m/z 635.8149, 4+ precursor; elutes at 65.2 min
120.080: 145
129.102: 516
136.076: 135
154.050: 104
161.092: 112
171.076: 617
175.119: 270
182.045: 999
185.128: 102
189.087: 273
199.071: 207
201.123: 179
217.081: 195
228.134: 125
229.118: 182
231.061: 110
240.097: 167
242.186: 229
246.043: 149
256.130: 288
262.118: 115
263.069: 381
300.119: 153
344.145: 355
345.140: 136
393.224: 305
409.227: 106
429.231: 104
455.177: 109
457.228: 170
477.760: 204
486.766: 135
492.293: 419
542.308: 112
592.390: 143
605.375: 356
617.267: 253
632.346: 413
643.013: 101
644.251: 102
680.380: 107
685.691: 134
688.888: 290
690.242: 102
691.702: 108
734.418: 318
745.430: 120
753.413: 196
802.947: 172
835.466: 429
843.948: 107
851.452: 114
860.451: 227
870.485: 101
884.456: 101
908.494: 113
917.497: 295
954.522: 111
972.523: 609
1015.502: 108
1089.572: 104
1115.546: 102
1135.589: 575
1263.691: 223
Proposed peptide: DM[+15.9949]TSEQLDDILKYHTEIVFAR (0.99)
Modifications: oxidation on M2 | Theoretical neutral mass: 2539.2265 Da | Precursor mass error: +1.6 ppm | Explained intensity: 67% | Precursor neutral mass: 2539.230 Da | Residues the ladder does not order: D1-M2, T3-L7, F19-A20
Explained peaks:
m/z 171.076: int TS-H2O
m/z 972.523: y8
m/z 1135.589: y9
m/z 835.466: y7
m/z 492.293: y4
m/z 632.346: y10 2+
m/z 263.069: b2
m/z 605.375: y5
m/z 344.145: int LDD
m/z 734.418: y6
m/z 393.224: y3
m/z 688.888: y11 2+
m/z 189.087: int TS
m/z 175.119: y1
m/z 242.186: int LK
m/z 860.451: y14 2+
m/z 1263.691: y10
m/z 199.071: b2-CH4SO
m/z 477.760: y8-H2O 2+
m/z 217.081: int SE
m/z 229.118: int LD
m/z 201.123: int LD-CO
m/z 802.947: y13 2+
m/z 457.228: int LDDI
m/z 300.119: b3-CH4SO
m/z 120.080: F immonium
m/z 345.140: int SEQ
m/z 136.076: Y immonium
m/z 486.766: y8 2+
m/z 745.430: y12 2+
m/z 851.452: y14-H2O 2+
m/z 908.494: y15-NH3 2+
m/z 542.308: int LKYH
m/z 161.092: int TS-CO
m/z 954.522: y8-H2O
m/z 231.061: int DD
m/z 680.380: y11-NH3 2+
m/z 644.251: b6-CH4SO
m/z 690.242: b6-H2O

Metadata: The biological source of the sample is Homo sapiens. The sample: clinical group: histologically normal; time: fetal; material: ovary; extract: basic reversed-phase peptide fractionation; method: basic reversed-phase fractionation, LTQ Orbitrap Elite; fraction: 13. Cleavage enzyme: trypsin. The fragments were produced by HCD.